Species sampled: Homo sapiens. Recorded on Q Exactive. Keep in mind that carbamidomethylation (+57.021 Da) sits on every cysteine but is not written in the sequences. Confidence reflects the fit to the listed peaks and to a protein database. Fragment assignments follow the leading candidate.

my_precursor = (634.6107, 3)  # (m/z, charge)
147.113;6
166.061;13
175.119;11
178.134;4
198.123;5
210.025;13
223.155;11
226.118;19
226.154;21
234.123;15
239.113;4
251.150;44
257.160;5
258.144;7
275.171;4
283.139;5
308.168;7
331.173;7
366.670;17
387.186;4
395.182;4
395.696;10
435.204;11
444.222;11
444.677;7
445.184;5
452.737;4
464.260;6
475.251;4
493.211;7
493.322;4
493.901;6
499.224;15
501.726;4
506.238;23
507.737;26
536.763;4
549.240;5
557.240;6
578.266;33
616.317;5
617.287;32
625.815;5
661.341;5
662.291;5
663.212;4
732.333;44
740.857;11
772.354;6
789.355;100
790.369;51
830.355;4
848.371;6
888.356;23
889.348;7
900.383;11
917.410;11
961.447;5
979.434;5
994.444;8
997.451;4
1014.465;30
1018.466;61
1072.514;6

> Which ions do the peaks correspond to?
y1 +R 175.119, y3 +ME 435.204, y4 +A 506.238, y6 +PE 732.333, y6 2+ 366.670, y7 +G 789.355, y7 2+ 395.182, y8 +Q 917.410, y9 +P 1014.465, y9 2+ 507.737, b2 +KP 226.154, b4 +TH 464.260, b7 +S[Phospho]QE 888.356, b8 2+ +P 493.211, b9 2+ +Q 557.240, y8-NH3 900.383, y9-NH3 2+ 499.224, b6-H3PO4 661.341, b6-H3PO4 2+ 331.173, b7-H3PO4 2+ 395.696, b8-H3PO4 2+ 444.222, b10-H3PO4 1072.514, b10-H3PO4 2+ 536.763, internal PQ-CO 198.123, internal PQ 226.118, internal TH 239.113, internal PQG 283.139, y7 13C 790.369, b7 13C 889.348

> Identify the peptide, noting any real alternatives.
KPTHS[Phospho]QEPQGPEAMER
Estimated probability: 95%